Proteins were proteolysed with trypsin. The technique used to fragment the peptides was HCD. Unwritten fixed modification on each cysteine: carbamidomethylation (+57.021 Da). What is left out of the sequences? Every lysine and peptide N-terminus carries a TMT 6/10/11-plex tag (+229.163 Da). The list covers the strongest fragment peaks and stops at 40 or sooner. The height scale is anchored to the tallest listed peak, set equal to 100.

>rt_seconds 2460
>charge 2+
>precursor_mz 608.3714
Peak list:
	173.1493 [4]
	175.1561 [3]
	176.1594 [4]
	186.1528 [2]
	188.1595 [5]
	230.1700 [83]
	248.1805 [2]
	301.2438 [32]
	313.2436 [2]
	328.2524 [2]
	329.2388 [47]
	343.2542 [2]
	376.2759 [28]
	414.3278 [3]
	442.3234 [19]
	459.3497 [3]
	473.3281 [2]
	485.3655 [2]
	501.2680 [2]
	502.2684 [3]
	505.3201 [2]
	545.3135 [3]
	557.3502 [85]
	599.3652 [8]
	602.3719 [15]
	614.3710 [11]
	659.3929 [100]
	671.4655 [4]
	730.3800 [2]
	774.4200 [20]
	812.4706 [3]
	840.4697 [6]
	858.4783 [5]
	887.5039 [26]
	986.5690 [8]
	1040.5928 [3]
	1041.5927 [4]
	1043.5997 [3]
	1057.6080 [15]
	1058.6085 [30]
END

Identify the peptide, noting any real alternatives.
1. VLDGPEK (99%)

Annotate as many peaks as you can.
659.3929 y4, 557.3502 b3, 230.1700 cleaved tag, 329.2388 b1, 301.2438 a1, 376.2759 y1, 887.5039 y6, 774.4200 y5, 442.3234 b2, 602.3719 y3, 614.3710 b4, 599.3652 parent-H2O++, 840.4697 b6, 414.3278 a2, 812.4706 a6, 505.3201 y2

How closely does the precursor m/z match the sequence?
The m/z should be 608.3711 in theory, so the error is +0.5 ppm.

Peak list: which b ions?
b1, b2, b3, b4 and b6.